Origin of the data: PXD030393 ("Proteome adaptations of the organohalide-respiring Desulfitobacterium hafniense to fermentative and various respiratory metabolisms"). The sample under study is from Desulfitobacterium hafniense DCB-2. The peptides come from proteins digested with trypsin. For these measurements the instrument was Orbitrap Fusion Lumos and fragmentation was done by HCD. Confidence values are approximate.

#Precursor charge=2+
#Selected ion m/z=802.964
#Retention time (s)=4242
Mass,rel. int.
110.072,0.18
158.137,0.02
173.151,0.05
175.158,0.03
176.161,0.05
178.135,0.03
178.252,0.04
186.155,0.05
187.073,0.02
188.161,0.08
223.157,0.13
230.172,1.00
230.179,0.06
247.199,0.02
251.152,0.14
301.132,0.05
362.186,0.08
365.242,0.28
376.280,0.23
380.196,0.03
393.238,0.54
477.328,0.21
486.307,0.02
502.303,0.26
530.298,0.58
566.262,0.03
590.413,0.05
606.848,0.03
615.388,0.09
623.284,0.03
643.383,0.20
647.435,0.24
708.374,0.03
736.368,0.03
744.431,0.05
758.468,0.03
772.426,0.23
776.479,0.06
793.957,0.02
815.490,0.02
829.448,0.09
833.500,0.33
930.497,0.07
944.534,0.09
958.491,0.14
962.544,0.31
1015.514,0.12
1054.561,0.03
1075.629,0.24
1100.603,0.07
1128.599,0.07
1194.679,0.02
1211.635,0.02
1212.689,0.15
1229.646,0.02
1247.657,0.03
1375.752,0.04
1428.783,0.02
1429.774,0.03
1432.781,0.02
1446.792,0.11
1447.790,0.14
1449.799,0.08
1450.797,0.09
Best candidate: [TMT6plex]-YHLEGEGLTK[TMT6plex]
How sure: almost certain, 99%
Modifications: a TMT 6/10/11-plex tag on the N-terminus and a TMT 6/10/11-plex tag on K10
Formula: C67[13C]8H119N15[15N]2O21
Theoretical neutral mass: 1603.8976 Da
Matched intensity: 84%
Cleavages seen: 9 of 9
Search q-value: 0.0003
Source protein: Enolase 2 (eno2, Q24MW5)
Location: 254-263
Observed mass: 1603.913 Da
Residues the ladder does not order: none
Fragment ions:
mz,ion
376.280,y(1) +K[TMT6plex]
477.328,y(2) +T
590.413,y(3) +L
647.435,y(4) +G
776.479,y(5) +E
833.500,y(6) +G
962.544,y(7) +E
1075.629,y(8) +L
1212.689,y(9) +H
606.848,y(9)++
393.238,b(1) +[TMT6plex]-Y
530.298,b(2) +H
643.383,b(3) +L
772.426,b(4) +E
829.448,b(5) +G
958.491,b(6) +E
1015.514,b(7) +G
1128.599,b(8) +L
1229.646,b(9) +T
758.468,y(5)-H2O
815.490,y(6)-H2O
944.534,y(7)-H2O
1194.679,y(9)-H2O
1211.635,b(9)-H2O
365.242,a(1)
502.303,a(2)
615.388,a(3)
744.431,a(4)
930.497,a(6)
1100.603,a(8)
793.957,precursor-H2O++
187.073,internal-EG
223.157,internal-HL-CO
251.152,internal-HL
362.186,internal-HLE-H2O
380.196,internal-HLE
110.072,immonium H
230.172,intact tag